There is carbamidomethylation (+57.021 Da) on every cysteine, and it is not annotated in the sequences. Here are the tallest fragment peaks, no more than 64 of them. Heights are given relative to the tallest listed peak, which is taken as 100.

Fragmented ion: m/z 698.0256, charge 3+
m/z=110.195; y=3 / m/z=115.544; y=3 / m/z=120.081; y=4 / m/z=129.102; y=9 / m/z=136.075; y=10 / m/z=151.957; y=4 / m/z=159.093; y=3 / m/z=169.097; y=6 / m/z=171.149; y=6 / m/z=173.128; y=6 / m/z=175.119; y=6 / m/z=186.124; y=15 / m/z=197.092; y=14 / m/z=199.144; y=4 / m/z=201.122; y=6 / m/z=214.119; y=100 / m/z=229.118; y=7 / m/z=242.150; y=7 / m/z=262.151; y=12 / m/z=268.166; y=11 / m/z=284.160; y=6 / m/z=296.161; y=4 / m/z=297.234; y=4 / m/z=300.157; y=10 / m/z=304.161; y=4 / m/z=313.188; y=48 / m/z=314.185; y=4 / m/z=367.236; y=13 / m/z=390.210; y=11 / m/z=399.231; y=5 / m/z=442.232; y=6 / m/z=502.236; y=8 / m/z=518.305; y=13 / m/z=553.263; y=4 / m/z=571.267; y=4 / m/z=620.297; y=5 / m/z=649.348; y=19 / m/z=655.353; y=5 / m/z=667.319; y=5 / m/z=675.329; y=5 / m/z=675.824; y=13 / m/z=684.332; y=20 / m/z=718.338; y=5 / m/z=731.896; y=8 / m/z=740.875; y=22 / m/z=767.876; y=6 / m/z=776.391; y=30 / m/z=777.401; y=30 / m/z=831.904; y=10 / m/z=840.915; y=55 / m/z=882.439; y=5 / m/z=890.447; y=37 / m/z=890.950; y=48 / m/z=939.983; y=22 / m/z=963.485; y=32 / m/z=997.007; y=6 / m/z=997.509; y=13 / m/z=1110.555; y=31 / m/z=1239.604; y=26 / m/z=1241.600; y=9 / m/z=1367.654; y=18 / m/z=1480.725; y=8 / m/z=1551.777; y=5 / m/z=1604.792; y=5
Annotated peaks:
120.081 imm. F
159.093 imm. W
171.149 int. VV-CO
175.119 y1
186.124 a2
197.092 b2-NH3
199.144 int. VV
201.122 int. VE-CO
214.119 b2
229.118 int. VE
242.150 int. LQ
262.151 y2
296.161 b3-NH3
300.157 int. VEA
313.188 b3
390.210 y3
442.232 int. NVVE
518.305 y4
620.297 y9^2+
649.348 y5
675.329 y10-H2O^2+
675.824 y10-NH3^2+
684.332 y10^2+
740.875 y11^2+
767.876 y12-NH3^2+
776.391 y12^2+
777.401 y6
831.904 y13-H2O^2+
840.915 y13^2+
890.447 y14^2+
890.950 y14^2+ iso1
939.983 y15^2+
963.485 y7
997.007 y16^2+
997.509 y16^2+ iso1
1110.555 y8
1239.604 y9
1367.654 y10
1480.725 y11
1551.777 y12
Sequences that fit:
1. VNVVEALQEFWQMKQSR, 0.99
Elemental formula: C93H146N26O27S; Monoisotopic mass: 2091.0571 Da; Mass error: -1.0 ppm; Intensity explained: 84%; Bond coverage: 16 of 16; Source protein: LIX1-like protein (LIX1L, Q8IVB5); Location: 98-114; Measured neutral mass: 2091.055 Da

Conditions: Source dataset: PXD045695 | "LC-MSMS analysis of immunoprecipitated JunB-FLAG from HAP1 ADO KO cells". The sample originates from Homo sapiens. Recorded for this sample: strain: HAP1; material: cells; genotype: ADO knockout, transfected with JUNB-FLAG plasmid; health: chronic myelogenous leukemia derived cell line; treatment: non-targeting control siRNA; dose: 25 nM siRNA; medium: IMDM; extract: JUNB-FLAG immunoprecipitation (Flag-Trap), Arg-C digest. Fragmentation was carried out by HCD, with Orbitrap Eclipse as the instrument.